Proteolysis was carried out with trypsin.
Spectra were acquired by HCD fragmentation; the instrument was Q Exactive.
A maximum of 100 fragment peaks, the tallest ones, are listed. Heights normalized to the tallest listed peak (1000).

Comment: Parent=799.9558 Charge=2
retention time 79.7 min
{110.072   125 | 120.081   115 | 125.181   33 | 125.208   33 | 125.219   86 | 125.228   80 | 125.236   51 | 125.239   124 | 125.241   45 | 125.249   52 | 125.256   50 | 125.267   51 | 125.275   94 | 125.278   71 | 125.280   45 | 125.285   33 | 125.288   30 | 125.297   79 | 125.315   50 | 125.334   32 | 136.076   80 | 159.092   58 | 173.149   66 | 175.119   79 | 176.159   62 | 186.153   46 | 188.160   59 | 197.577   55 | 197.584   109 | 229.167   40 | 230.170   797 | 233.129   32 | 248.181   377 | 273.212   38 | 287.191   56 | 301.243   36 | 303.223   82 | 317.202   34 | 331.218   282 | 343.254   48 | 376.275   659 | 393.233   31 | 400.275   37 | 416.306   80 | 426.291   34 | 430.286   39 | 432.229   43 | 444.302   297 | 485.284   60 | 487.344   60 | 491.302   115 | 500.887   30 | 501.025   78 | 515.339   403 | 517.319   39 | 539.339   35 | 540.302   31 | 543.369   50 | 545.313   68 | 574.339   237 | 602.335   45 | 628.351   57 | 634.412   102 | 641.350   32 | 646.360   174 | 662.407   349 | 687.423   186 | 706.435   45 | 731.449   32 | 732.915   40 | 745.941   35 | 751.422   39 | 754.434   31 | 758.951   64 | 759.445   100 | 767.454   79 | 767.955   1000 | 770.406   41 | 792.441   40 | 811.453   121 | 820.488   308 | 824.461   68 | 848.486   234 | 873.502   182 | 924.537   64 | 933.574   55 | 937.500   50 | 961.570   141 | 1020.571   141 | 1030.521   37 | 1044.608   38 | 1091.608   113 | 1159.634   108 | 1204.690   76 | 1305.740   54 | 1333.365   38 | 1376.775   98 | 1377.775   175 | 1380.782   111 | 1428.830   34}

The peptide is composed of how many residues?
Residue count: 9.

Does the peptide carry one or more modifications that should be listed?
Yes. Modification(s): a TMT 6/10/11-plex tag on the N-terminus, oxidation on M7 and a TMT 6/10/11-plex tag on K9.

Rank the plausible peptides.
- (tmt)-TLAFWLM(ox)DK(tmt)	99%

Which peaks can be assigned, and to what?
120.081 imm. F | 159.092 imm. W | 230.170 intact tag | 303.223 a(1) | 331.218 b(1) | 376.275 y(1) | 416.306 a(2) | 426.291 b(2)-H2O | 444.302 b(2) | 487.344 a(3) | 491.302 y(2) | 515.339 b(3) | 574.339 y(3)-CH4SO | 634.412 a(4) | 662.407 b(4) | 687.423 y(4)-CH4SO | 751.422 y(4) | 767.955 precursor-CH4SO^2 | 820.488 a(5) | 848.486 b(5) | 873.502 y(5)-CH4SO | 933.574 a(6) | 937.500 y(5) | 961.570 b(6) | 1020.571 y(6)-CH4SO | 1044.608 b(7)-CH4SO | 1091.608 y(7)-CH4SO | 1159.634 b(8)-CH4SO | 1204.690 y(8)-CH4SO

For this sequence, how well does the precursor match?
The mass error is +1.7 ppm, as the calculated m/z is 799.9545.

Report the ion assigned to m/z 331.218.
m/z 331.218 is due to b(1), that is, the first residue (T), charge 1+.